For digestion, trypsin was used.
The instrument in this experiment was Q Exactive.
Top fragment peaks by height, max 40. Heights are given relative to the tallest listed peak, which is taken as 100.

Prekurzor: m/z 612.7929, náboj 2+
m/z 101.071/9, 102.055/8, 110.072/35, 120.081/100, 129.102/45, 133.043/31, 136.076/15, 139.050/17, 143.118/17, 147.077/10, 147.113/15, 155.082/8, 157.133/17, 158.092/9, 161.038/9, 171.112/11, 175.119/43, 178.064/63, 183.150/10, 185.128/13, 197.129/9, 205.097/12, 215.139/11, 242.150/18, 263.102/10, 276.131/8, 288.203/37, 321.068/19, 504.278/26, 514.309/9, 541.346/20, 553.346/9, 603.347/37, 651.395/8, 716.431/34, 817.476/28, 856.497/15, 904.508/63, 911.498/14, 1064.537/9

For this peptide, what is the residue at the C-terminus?
R = arginine.

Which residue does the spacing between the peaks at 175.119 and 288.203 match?
Observed difference: 113.084. Matching residue: leucine or isoleucine (L/I). Residue mass: 113.084.

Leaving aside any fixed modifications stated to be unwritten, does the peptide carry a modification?
Yes, namely carbamidomethylation on C1 and carbamidomethylation on C2.

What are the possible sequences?
C(cam)C(cam)STLVSELR
Posterior probability: 0.99
Could also be: none in contention

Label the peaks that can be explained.
102.06 imm(E); 133.04 a1; 158.09 y1-NH3; 175.12 y1; 288.20 y2; 321.07 b2; 504.28 y4; 603.35 y5; 716.43 y6; 817.48 y7; 904.51 y8; 1064.54 y9

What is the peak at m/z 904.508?
For m/z 904.508, the assignment is y8: the last 8 residues (STLVSELR), charge 1+.

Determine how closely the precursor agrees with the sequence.
That is an error of +6.0 ppm, since the calculated m/z is 612.7892.

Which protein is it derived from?
Vacuolar protein sorting-associated protein 35 (NCU06284, Q7SAE6), residues 44 to 53.